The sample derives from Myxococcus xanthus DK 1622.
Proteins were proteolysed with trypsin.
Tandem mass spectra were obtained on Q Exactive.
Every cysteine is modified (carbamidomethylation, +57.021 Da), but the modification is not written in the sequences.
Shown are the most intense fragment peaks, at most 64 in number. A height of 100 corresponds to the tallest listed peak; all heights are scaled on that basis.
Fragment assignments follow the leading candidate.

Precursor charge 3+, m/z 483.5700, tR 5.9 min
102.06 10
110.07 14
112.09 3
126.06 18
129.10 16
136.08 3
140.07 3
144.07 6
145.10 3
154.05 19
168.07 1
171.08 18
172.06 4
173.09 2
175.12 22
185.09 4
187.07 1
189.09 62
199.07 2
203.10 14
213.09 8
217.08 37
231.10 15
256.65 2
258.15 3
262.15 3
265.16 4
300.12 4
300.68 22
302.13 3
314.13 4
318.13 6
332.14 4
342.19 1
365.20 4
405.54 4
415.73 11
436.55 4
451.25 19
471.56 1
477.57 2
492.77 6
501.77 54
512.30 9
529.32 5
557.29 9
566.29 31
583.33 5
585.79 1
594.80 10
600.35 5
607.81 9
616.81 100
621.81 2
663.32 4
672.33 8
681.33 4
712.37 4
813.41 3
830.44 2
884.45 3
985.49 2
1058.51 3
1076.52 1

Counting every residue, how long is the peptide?
It has 13 residues.

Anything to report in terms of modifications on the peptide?
No modification to report.

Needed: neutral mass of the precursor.
It comes to 1447.688 Da, via (m/z − 1.00728) × 3.

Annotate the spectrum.
Imm-E	102.06
Imm-R-NH3	112.09
TA-CO internal	145.10
TA internal	173.09
y1	175.12
a2	189.09
b2-H2O	199.07
ET-CO internal	203.10
ET-H2O internal	213.09
b2	217.08
ET internal	231.10
y4-NH3^2	256.65
TR internal	258.15
y4^2	265.16
b3-H2O	300.12
y5^2	300.68
ETA internal	302.13
TET-H2O internal	314.13
b3	318.13
TET internal	332.14
y6^2	365.20
y7^2	415.73
y8^2	451.25
parent-H2O^3	477.57
y9-H2O^2	492.77
y9^2	501.77
y4-NH3	512.30
y4	529.32
y10-H2O^2	557.29
y10^2	566.29
y5-NH3	583.33
y5	600.35
y11-H2O^2	607.81
y11^2	616.81
y12-H2O^2	672.33
y12^2	681.33
y6-NH3	712.37
y7-NH3	813.41
y8-NH3	884.45

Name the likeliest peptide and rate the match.
SETETATEAPTRR - near certain, 99%